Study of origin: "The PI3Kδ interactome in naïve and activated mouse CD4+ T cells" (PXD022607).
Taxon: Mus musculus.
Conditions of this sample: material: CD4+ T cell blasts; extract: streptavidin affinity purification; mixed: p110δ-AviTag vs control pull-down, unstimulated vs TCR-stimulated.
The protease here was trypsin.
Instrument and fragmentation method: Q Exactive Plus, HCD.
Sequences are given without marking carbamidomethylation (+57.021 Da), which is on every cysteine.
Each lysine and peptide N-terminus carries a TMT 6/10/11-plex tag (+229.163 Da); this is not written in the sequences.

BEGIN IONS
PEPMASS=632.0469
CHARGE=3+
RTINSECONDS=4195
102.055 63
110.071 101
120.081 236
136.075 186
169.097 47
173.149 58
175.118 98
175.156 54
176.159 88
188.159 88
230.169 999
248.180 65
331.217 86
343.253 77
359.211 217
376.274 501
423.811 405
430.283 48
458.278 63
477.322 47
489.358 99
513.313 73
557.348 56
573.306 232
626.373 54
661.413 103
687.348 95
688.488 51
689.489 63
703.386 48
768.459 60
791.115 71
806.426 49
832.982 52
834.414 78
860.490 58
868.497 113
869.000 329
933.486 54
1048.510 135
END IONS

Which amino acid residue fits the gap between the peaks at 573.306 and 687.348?
The spacing comes out at 114.042. That corresponds to asparagine (N), residue mass 114.043.

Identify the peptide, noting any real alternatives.
1. EVDNFVDKLK, probability 99%

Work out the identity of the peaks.
376.274 [y1+]; 489.358 [y2+]; 423.811 [y3++]; 661.413 [y7++]; 768.459 [y9++]; 359.211 [b1+]; 458.278 [b2+]; 573.306 [b3+]; 687.348 [b4+]; 834.414 [b5+]; 933.486 [b6+]; 1048.510 [b7+]; 703.386 [b8++]; 331.217 [a1+]; 430.283 [a2+]; 806.426 [a5+]; 626.373 [prec-NH3+++]; 102.055 [Imm-E]; 120.081 [Imm-F]; 230.169 [cleaved tag]

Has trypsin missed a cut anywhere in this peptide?
1, after K8.

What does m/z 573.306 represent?
Identity of m/z 573.306: b3+ - the first 3 residues (EVD), charge 1+.

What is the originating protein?
Coatomer subunit delta (Arcn1, Q5XJY5), residues 234 to 243.

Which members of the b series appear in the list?
b1, b2, b3, b4, b5, b6, b7 and b8.